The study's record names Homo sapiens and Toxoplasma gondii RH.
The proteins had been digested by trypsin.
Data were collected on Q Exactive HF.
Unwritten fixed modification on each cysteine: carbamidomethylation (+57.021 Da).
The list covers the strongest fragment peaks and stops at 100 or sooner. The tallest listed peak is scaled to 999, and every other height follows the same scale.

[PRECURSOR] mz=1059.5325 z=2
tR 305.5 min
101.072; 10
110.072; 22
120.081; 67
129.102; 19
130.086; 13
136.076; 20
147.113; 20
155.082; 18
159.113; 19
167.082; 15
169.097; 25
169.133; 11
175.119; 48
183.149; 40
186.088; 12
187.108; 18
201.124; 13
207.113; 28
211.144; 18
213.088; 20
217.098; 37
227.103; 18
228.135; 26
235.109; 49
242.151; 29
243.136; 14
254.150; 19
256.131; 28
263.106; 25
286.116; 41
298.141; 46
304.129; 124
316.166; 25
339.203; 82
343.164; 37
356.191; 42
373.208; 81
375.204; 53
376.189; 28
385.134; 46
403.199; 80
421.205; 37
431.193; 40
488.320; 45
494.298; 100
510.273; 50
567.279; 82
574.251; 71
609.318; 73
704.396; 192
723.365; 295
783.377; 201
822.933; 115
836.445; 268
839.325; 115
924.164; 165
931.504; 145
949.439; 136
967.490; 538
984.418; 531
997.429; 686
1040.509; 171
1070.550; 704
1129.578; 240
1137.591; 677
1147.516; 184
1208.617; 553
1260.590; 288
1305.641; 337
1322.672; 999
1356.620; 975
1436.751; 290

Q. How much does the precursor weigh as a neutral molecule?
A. The neutral mass is 2117.050 Da, from (m/z − 1.00728) × 2.

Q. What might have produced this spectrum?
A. FSSVFDINAGIMLNDTFVK (0.99)

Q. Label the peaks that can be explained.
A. y(12) = 1322.672, y(10) = 1137.591, y(11) = 1208.617, y(8) = 967.490, y(12)-NH3 = 1305.641, y(6) = 723.365, y(7) = 836.445, b(3)-H2O = 304.129, y(4) = 494.298, b(4)-H2O = 403.199, y(5) = 609.318, Imm-F = 120.081, b(2) = 235.109, int. INAG = 356.191, b(2)-H2O = 217.098, b(4) = 421.205, int. AGI = 242.151, a(2) = 207.113, int. IN = 228.135, int. SV-H2O = 169.097, y(1) = 147.113, int. SV-CO = 159.113, y(1)-H2O = 129.102, int. SV = 187.108, y(1)-NH3 = 130.086, int. NA = 186.088

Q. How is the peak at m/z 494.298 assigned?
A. Peak m/z 494.298 -> y(4): the last 4 residues (TFVK), charge 1+.

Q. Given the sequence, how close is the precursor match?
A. Taking 1059.5324 as the calculated m/z, the error equals +0.1 ppm.

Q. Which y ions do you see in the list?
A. y1, y4, y5, y6, y7, y8, y10, y11 and y12.

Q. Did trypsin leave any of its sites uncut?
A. Zero missed sites.